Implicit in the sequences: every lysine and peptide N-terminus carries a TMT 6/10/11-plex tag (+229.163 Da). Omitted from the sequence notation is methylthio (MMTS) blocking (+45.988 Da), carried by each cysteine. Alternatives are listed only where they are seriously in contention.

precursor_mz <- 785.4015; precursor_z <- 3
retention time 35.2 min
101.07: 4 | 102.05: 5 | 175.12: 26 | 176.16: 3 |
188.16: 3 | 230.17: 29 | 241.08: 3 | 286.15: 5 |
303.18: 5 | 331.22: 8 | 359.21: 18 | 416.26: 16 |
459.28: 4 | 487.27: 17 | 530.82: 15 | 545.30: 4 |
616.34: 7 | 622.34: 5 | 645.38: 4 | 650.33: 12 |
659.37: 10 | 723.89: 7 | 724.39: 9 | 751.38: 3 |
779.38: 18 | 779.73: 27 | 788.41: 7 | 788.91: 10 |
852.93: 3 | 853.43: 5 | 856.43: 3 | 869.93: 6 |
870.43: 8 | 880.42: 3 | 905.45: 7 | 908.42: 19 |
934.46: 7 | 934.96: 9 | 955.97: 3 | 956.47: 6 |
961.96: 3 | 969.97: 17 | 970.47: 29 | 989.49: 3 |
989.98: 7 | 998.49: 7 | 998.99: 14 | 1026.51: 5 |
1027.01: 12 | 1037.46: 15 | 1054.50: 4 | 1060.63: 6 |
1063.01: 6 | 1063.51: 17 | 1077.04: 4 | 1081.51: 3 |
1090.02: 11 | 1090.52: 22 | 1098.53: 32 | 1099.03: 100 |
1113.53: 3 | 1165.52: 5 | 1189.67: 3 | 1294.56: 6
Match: EQYEEEQESKAELQR (confidence 0.99)
Monoisotopic mass: 2353.1803 Da | Precursor mass error: +1.0 ppm | Cleavages seen: 13 of 14 | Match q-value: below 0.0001 | Organism: Mus musculus | Precursor neutral mass: 2353.183 Da | Residues whose order the peaks leave open: S9-K10
Labelled peaks: 175.12 y1, 303.18 y2, 416.26 y3, 545.30 y4, 616.34 y5, 1060.63 y7, 530.82 y7^2, 1189.67 y8, 659.37 y9^2, 723.89 y10^2, 788.41 y11^2, 852.93 y12^2, 934.46 y13^2, 998.49 y14^2, 359.21 b1, 487.27 b2, 650.33 b3, 779.38 b4, 908.42 b5, 1037.46 b6, 1165.52 b7, 1294.56 b8, 869.93 b10^2, 905.45 b11^2, 969.97 b12^2, 1026.51 b13^2, 286.15 y2-NH3, 989.49 y14-H2O^2, 989.98 y14-NH3^2, 331.22 a1, 459.28 a2, 622.34 a3, 751.38 a4, 880.42 a5, 779.73 precursor-NH3^3, 645.38 ESKA internal, 101.07 immonium Q, 102.05 immonium E, 230.17 intact tag, 724.39 y10^2 iso1, 788.91 y11^2 iso1, 853.43 y12^2 iso1, 870.43 b10^2 iso1, 934.96 y13^2 iso1, 970.47 b12^2 iso1, 998.99 y14^2 iso1, 1027.01 b13^2 iso1

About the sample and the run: organism=Mus musculus. The sample: strain: C57BL/6J; material: quadriceps muscle; extract: TiO2 phosphopeptide enrichment (acetyl-lysine flow-through); sex: female; mixed groups: young, aged, aged + Corylin, pooled reference. Proteolysis was carried out with trypsin. MS instrument: Orbitrap Fusion Lumos.